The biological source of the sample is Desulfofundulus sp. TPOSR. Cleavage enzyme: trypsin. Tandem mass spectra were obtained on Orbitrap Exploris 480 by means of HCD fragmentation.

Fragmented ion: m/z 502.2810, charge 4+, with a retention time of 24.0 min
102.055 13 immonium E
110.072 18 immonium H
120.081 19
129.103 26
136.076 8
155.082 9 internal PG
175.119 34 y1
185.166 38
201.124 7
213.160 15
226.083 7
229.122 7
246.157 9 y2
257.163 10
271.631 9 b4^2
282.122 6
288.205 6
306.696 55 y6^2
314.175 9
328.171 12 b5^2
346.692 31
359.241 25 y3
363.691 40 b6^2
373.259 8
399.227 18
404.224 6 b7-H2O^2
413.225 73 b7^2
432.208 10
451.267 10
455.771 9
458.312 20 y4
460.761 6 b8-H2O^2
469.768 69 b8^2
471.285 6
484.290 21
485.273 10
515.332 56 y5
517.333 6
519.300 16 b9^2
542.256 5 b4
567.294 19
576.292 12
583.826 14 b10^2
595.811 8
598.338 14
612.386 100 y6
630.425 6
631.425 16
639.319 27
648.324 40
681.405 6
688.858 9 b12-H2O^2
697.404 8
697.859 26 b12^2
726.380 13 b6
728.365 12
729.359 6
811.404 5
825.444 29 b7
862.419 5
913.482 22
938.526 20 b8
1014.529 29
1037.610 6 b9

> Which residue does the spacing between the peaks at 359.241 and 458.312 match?
The gap equals 99.071 and corresponds to valine (V), which has a residue mass of 99.068.

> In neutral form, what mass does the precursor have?
2005.095 Da, i.e. (m/z − 1.00728) × 4.

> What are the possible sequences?
1. M[+15.9949]RHTLAVLVENNPGVLAR, secure, 99%
Probable second peptide in the scan: LVSGHTSEVFYIR, 3+, precursor 503.27. Ions: 213.16 is b2; 288.21 is y2; 451.27 is y3; 598.34 is y4; 697.40 is y5; 811.40 is b8; 913.48 is y7; 1014.53 is y8